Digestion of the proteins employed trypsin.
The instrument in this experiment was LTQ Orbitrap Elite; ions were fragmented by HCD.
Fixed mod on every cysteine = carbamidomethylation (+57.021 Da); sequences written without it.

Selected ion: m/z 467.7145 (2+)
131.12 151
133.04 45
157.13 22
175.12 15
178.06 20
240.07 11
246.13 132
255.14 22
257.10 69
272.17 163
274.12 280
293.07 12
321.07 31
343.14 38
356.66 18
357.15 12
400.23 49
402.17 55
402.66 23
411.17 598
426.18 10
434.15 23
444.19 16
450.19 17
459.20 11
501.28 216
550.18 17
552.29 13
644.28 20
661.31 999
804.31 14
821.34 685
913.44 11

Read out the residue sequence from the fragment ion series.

For precursor m/z 467.7145 and charge 2+: neutral mass 933.414 Da.

Beginning at water plus a proton (19.018), read the y ions from the C-terminus:
y1 175.12: +156.10 = R
y2 272.17: +97.05 = P
y3 400.23: +128.06 = Q
y4 501.28: +101.05 = T
y5 661.31: +160.03 = C(+57.02)
y6 821.34: +160.03 = C(+57.02)
Remaining mass between the last y ion and MH+: 113.08 = L/I

The b ladder begins at 1.007 (a proton) and is read from the N-terminus:
b2 274.12: +273.11 = possibly C(+57.02) + L/I, or S + W
b3 434.15: +160.03 = C(+57.02)

The matched peptide reads ICCTQPR and has a calculated mass of 933.416 Da. The mass differences alone cannot distinguish L from I.

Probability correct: 99%
Fragment matches:
175.12 → y1
272.17 → y2
400.23 → y3
501.28 → y4
661.31 → y5
821.34 → y6
411.17 → y6++
274.12 → b2
434.15 → b3
255.14 → y2-NH3
644.28 → y5-NH3
804.31 → y6-NH3
402.17 → y6-H2O++
402.66 → y6-NH3++
246.13 → a2
459.20 → prec-NH3++
293.07 → internal CC-CO
321.07 → internal CC
550.18 → internal CCTQ
133.04 → immonium C(cam)